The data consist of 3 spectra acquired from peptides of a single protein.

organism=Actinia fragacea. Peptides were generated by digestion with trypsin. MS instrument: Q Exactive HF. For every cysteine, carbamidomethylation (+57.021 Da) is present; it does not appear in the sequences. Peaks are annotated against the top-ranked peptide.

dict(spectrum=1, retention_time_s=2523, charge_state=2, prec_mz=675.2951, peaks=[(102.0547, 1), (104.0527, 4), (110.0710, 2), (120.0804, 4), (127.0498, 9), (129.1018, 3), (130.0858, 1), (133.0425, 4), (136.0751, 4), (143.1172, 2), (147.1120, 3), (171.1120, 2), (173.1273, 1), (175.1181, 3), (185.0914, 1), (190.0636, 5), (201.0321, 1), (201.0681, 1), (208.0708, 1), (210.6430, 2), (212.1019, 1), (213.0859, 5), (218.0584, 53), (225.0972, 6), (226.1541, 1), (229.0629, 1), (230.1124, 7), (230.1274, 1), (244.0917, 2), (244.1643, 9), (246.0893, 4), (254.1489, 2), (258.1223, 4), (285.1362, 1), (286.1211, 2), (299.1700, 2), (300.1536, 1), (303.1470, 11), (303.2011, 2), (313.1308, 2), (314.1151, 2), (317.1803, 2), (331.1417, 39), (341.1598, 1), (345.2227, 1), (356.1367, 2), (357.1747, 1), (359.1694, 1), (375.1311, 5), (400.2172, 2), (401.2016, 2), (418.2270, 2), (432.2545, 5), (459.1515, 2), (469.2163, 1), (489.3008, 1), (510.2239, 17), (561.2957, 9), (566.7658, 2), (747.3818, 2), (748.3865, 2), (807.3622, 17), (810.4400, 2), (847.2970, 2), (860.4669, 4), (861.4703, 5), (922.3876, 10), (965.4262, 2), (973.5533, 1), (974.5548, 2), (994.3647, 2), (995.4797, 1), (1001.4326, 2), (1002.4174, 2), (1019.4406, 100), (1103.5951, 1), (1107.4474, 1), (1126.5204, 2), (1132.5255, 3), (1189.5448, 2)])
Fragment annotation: 175.1181 = y1 | 345.2227 = y3 | 432.2545 = y4 | 561.2957 = y5 | 807.3622 = y7 | 922.3876 = y8 | 1019.4406 = y9 | 510.2239 = y9(2+) | 1132.5255 = y10 | 566.7658 = y10(2+) | 1189.5448 = y11 | 218.0584 = b2 | 331.1417 = b3 | 1001.4326 = y9-H2O | 1002.4174 = y9-NH3 | 313.1308 = b3-H2O | 133.0425 = a1 | 190.0636 = a2 | 303.1470 = a3 | 143.1172 = internal GL-CO | 171.1120 = internal GL | 185.0914 = internal PD-CO | 213.0859 = internal PD | 459.1515 = internal PDMD | 102.0547 = immonium E | 104.0527 = immonium M
Top hit: CGLPDMDESGLR (prob. 99%)

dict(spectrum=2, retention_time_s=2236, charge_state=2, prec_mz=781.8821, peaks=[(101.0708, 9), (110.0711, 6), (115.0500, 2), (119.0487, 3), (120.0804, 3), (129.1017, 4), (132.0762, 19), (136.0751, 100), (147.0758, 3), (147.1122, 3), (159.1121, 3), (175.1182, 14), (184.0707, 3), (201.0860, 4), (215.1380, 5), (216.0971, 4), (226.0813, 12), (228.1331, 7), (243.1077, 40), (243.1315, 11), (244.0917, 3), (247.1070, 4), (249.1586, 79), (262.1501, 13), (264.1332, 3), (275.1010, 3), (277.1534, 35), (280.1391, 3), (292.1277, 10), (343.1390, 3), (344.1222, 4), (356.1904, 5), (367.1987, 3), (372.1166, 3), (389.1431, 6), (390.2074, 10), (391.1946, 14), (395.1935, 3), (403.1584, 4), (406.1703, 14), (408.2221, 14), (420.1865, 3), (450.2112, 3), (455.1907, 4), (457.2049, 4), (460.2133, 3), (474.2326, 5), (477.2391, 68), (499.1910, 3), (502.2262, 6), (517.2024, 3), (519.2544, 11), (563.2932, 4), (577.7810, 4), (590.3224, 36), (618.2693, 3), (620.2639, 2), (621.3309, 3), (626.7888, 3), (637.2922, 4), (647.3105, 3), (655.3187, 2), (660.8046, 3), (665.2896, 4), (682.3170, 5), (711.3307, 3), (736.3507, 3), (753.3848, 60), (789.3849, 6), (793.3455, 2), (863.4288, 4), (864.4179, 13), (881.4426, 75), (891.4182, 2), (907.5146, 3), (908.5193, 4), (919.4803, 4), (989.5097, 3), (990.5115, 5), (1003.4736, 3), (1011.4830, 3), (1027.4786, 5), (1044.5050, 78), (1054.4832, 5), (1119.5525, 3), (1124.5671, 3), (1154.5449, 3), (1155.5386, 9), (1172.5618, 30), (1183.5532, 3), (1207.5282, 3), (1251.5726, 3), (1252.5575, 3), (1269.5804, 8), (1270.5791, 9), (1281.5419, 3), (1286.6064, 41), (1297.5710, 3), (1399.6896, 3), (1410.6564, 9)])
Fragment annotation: 175.1182 = y1 | 262.1501 = y2 | 390.2074 = y3 | 477.2391 = y4 | 590.3224 = y5 | 753.3848 = y6 | 881.4426 = y7 | 1044.5050 = y8 | 1172.5618 = y9 | 1286.6064 = y10 | 1399.6896 = y11 | 277.1534 = b2 | 391.1946 = b3 | 519.2544 = b4 | 682.3170 = b5 | 460.2133 = y4-NH3 | 863.4288 = y7-H2O | 864.4179 = y7-NH3 | 1027.4786 = y8-NH3 | 1154.5449 = y9-H2O | 577.7810 = y9-H2O(2+) | 1269.5804 = y10-NH3 | 502.2262 = b4-NH3 | 665.2896 = b5-NH3 | 793.3455 = b6-NH3 | 1155.5386 = b9-H2O | 249.1586 = a2 | 216.0971 = internal SQ | 228.1331 = internal LN | 243.1077 = internal NQ | 264.1332 = internal QY-CO | 292.1277 = internal QY | 356.1904 = internal LNQ | 406.1703 = internal NQY | 420.1865 = internal QYQ | 455.1907 = internal YQY | 101.0708 = immonium Q | 136.0751 = immonium Y | 1270.5791 = y10-NH3 13C
Top hit: YLNQYQYISQSR (prob. 99%)

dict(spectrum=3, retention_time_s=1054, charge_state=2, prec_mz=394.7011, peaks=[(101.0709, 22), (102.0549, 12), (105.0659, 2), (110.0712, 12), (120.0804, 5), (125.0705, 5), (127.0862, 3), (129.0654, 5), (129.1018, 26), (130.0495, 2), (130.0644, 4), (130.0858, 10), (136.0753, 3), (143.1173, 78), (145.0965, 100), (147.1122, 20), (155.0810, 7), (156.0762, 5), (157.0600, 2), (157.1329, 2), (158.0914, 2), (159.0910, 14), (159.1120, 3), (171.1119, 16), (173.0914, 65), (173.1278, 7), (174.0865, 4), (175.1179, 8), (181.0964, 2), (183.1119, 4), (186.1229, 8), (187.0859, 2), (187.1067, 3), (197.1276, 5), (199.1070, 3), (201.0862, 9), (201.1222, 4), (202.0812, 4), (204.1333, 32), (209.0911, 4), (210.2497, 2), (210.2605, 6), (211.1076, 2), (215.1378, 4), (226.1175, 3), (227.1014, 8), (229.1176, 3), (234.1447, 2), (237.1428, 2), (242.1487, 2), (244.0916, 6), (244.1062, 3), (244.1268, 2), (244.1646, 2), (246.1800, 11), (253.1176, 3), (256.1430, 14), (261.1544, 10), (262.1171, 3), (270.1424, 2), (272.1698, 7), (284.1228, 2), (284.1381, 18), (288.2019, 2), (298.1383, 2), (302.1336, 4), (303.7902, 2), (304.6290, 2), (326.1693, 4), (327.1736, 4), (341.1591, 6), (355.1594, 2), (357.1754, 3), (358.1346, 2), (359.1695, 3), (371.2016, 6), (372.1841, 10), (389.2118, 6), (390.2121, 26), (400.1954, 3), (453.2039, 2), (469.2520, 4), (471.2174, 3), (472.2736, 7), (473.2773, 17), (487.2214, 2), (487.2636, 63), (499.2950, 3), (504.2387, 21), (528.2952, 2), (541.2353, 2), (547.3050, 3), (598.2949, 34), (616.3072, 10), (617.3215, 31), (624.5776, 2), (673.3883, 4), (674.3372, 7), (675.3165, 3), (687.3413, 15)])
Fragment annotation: 147.1122 = y1 | 204.1333 = y2 | 390.2121 = y3 | 487.2636 = y4 | 616.3072 = y5 | 687.3413 = y6 | 173.0914 = b2 | 302.1336 = b3 | 129.1018 = y1-H2O | 130.0858 = y1-NH3 | 186.1229 = y2-H2O | 187.1067 = y2-NH3 | 469.2520 = y4-H2O | 598.2949 = y5-H2O | 155.0810 = b2-H2O | 284.1228 = b3-H2O | 145.0965 = a2 | 199.1070 = internal EP-CO | 201.0862 = internal AE | 209.0911 = internal EP-H2O | 227.1014 = internal EP | 244.1062 = internal WG | 256.1430 = internal PW-CO | 284.1381 = internal PW | 298.1383 = internal AEP | 341.1591 = internal PWG | 102.0549 = immonium E | 159.0910 = immonium W
Top hit: TAEPWGK (prob. 99%)

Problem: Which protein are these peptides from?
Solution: 50 kDa hatching enzyme-like (LOC116289243, A0A6P8HHB5, Actinia tenebrosa).

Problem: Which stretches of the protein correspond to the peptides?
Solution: YLNQYQYISQSR (28-39), CGLPDMDESGLR (77-88), TAEPWGK (94-100).

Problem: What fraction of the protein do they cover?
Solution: 31 out of 307 residues (10%).